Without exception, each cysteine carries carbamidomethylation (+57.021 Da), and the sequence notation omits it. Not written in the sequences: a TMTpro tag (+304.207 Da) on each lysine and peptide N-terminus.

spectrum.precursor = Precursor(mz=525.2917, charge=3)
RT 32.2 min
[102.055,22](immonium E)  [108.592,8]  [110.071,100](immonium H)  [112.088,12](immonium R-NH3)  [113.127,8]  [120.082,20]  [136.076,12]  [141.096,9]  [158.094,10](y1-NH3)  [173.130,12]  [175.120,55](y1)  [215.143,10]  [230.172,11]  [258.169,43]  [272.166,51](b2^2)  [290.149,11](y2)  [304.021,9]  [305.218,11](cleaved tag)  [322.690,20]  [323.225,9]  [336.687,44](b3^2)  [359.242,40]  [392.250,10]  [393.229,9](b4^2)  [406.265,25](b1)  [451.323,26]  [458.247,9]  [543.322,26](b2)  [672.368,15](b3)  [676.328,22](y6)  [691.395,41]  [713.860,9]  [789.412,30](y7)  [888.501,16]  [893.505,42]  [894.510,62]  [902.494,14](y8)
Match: THEILGSLEDR
How sure: firm
Mods: only the fixed ones
Formula: C61[13C]7H113N17[15N]2O23
Explained intensity: 52%
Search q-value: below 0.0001
Protein: Nestin (Nes, Q6P5H2)
Neutral mass: 1572.853 Da
Order not shown by the fragments: G6-E9

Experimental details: organism=Mus musculus. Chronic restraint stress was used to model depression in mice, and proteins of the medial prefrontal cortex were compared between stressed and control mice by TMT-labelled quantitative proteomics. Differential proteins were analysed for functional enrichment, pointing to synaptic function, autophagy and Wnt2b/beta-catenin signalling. The sample: material: medial prefrontal cortex. The peptides come from proteins digested with trypsin. For these measurements the instrument was Orbitrap Fusion Lumos.